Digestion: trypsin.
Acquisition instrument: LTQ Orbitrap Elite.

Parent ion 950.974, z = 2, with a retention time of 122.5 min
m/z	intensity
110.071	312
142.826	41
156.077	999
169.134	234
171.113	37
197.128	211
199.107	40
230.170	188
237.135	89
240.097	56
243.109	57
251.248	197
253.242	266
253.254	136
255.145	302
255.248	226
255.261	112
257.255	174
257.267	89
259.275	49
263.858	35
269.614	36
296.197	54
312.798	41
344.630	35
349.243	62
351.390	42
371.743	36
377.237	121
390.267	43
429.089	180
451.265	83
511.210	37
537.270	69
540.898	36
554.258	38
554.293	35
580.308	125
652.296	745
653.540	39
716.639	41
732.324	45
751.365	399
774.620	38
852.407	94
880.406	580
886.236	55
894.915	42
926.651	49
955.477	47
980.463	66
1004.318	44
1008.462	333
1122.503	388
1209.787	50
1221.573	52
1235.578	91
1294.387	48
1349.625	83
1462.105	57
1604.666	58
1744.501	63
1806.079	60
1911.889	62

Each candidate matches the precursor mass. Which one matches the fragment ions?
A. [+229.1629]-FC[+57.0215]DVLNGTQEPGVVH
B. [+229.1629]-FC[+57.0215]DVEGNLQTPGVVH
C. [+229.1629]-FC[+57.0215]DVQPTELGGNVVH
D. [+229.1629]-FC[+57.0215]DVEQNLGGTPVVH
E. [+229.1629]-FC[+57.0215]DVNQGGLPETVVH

Candidate D, [+229.1629]-FC[+57.0215]DVEQNLGGTPVVH. For the b and y ions, the match counts are 6 for A, 7 for B, 6 for C, 12 for D and 6 for E.

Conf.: firm, 99%
Peak assignments:
y1	156.077
b3	652.296
b5	880.406
b4	751.365
b7	1122.503
b6	1008.462
H immonium	110.071
y2	255.145
int. PV-CO	169.134
int. PV	197.128
tag ion	230.170
b1	377.237
a5	852.407
b8	1235.578
y2-H2O	237.135
b10	1349.625
y4	451.265
b2	537.270
a6	980.463
a1	349.243
int. QN	243.109
int. PVV	296.197
int. TP	199.107
int. LG	171.113